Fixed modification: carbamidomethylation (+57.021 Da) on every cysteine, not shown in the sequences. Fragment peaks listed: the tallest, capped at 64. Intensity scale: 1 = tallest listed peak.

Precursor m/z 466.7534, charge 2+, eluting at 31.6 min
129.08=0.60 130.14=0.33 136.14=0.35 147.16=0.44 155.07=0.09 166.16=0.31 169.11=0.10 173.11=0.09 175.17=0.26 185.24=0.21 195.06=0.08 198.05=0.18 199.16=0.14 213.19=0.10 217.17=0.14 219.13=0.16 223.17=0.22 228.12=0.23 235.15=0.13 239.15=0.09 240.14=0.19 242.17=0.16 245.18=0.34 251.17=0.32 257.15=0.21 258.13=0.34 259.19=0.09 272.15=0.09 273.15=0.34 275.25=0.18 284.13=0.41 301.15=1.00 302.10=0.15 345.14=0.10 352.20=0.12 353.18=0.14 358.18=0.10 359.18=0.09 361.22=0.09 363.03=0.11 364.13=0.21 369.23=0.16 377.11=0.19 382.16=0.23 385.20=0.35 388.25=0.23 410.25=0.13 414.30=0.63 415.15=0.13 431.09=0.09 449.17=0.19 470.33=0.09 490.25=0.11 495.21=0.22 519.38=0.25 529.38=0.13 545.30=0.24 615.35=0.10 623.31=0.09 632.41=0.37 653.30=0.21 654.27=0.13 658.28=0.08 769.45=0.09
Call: YHLMLQK (confident)
Formula: C43H69N11O10S; Calculated monoisotopic mass: 931.4950 Da; Bond coverage: 6 of 6; Protein's organism: Homo sapiens; Neutral mass: 931.492 Da; Residues whose order the peaks leave open: none
Peak identities:
- b2, 301.15
- b3, 414.30
- y1-H2O, 129.08
- y1, 147.16
- y5, 632.41
- y6++, 385.20
- a2, 273.15
- y4, 519.38
- b4, 545.30
- y3, 388.25
- y2-H2O, 257.15
- y2, 275.25
- b3 13C, 415.15
- y5-NH3, 615.35
- y6, 769.45
- b5, 658.28

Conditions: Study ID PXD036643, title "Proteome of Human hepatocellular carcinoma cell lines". Material from Homo sapiens was analysed. Conditions of this sample: run type: fraction series; strain: HCCLM3; material: cultured cells; health: hepatocellular carcinoma; medium: DMEM with 10% fetal bovine serum; extract: whole-cell lysate tryptic peptides, high-pH reversed-phase fractionated; fraction: 5. Proteins were proteolysed with trypsin. MS2 spectra: HCD, acquired on Q Exactive HF. Fragment masses are of low resolution, good to about 0.5 m/z.